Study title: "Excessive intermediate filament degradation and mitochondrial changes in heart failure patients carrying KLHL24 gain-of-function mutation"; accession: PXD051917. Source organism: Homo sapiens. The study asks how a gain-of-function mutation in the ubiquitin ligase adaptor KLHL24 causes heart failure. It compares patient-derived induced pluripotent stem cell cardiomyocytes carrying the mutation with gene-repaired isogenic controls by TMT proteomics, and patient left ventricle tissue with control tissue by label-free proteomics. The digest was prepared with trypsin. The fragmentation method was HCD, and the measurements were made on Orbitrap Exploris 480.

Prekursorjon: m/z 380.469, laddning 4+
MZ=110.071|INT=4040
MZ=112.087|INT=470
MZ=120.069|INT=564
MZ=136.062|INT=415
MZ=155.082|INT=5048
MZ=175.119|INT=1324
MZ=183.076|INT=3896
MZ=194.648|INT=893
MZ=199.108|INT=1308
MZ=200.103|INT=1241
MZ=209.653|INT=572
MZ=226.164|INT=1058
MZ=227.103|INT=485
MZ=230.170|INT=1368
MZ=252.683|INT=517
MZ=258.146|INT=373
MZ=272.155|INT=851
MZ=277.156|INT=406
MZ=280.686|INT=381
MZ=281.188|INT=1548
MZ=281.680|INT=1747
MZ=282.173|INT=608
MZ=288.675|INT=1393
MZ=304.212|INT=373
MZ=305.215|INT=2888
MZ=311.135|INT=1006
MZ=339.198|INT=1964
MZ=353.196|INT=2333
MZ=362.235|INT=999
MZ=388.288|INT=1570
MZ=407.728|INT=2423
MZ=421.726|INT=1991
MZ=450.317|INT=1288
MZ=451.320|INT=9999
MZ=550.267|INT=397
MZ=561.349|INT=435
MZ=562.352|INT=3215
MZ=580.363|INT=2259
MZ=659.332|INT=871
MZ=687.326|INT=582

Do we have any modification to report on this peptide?
Yes, a TMTpro tag on the N-terminus and a TMTpro tag on K7.

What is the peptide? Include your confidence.
* [TMTpro]-RDEHPEK[TMTpro] - very strong

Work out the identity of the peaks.
mz,ion
451.320,y1+
110.071,imm. H
562.352,y2-H2O+
305.215,intact tag
353.196,b3++
580.363,y2+
421.726,b4++
281.680,y2-H2O++
288.675,b2++
199.108,PE-CO internal
226.164,y1++
282.173,y2-NH3++
227.103,PE internal
112.087,imm. R-NH3

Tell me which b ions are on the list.
b2, b3 and b4.

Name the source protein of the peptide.
Diacylglycerol kinase delta (DGKD, Q16760), residues 784 to 790.

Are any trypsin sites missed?
Number missed: 1, directly after R1.

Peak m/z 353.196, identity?
You are looking at b3++ at m/z 353.196, which corresponds to the first 3 residues (RDE), charge 2+.